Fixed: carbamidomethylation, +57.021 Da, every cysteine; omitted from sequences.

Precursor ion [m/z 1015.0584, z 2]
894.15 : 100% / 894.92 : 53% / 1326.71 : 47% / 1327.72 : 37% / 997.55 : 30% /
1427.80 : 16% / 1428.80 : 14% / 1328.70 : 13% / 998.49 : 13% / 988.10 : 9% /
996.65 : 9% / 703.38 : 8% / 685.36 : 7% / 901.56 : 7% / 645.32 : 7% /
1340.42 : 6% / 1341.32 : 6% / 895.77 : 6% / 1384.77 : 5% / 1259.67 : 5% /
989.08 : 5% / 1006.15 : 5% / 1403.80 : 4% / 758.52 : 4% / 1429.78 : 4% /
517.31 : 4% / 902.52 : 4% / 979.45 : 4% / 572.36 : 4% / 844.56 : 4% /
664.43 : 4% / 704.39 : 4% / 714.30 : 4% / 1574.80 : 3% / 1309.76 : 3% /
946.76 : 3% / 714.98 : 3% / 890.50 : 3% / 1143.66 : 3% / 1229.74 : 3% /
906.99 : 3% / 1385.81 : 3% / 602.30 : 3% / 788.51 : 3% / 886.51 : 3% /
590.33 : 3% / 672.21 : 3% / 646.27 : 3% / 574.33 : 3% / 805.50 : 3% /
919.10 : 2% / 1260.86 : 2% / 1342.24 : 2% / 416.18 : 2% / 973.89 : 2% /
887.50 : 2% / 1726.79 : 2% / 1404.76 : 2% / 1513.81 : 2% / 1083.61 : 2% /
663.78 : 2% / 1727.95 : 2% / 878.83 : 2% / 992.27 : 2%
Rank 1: LLDLFTPSQQQIQTLQR (prob. 99%)
Formula: C90H149N25O28 | Precursor mass error: +0.9 ppm | Intensity explained: 44% | Bond coverage: 11 of 16 | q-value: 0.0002 | Protein's organism: Chlamydomonas reinhardtii
Annotated peaks: y(3) at 416.18 | y(4) at 517.31 | a(5) at 574.33 | b(5) at 602.30 | y(5) at 645.32 | y(5)+i at 646.27 | b(6)-H2O at 685.36 | b(6) at 703.38 | b(6)+i at 704.39 | y(6) at 758.52 | y(14)^2 at 844.56 | y(7) at 886.51 | b(8) at 887.50 | y(8)-H2O at 996.65 | b(9)-H2O or y(8)-NH3 at 997.55 | parent-H2O^2 at 1006.15 | b(10) at 1143.66 | y(10) at 1229.74 | y(11)-NH3 at 1309.76 | y(11) at 1326.71 | y(11)+i at 1327.72 | b(12) at 1384.77 | b(12)+i at 1385.81 | y(12) at 1427.80 | y(12)+i at 1428.80 | y(13) at 1574.80

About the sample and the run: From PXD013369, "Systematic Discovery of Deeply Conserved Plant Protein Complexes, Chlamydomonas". The sample comes from Chlamydomonas reinhardtii. The sample: run type: fraction series; strain: UTEX 2337 (cell wall-less); material: whole cells; extract: nuclear extract (CelLytic PN kit); method: size exclusion fractionation (BioSep-SEC-s4000), Orbitrap Fusion; fraction: 14. The peptides come from proteins digested with trypsin. Fragment masses are of low resolution, good to about 0.5 m/z.